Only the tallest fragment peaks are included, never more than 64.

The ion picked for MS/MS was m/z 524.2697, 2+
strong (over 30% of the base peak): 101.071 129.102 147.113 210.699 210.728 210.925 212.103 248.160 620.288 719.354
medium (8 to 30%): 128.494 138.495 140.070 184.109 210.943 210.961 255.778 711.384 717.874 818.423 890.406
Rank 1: QTVVDQETK, 99%
Molecular formula: C43H74N12O18
Error: +0.4 ppm
Explained intensity: 48%
Precursor neutral mass: 1046.525 Da
Explained peaks:
  147.11 y1
  248.16 y2
  620.29 y5
  719.35 y6
  818.42 y7
  129.10 y1-H2O
  212.10 b2-H2O
  101.07 a1

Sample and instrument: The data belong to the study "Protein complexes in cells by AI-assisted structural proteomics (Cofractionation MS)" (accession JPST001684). organism=Bacillus subtilis subsp. subtilis str. 168. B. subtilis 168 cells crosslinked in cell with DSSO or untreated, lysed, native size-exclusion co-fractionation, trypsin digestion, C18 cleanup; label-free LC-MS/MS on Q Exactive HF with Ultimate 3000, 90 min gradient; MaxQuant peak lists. The sample: strain: 168. Peptides were generated by digestion with trypsin.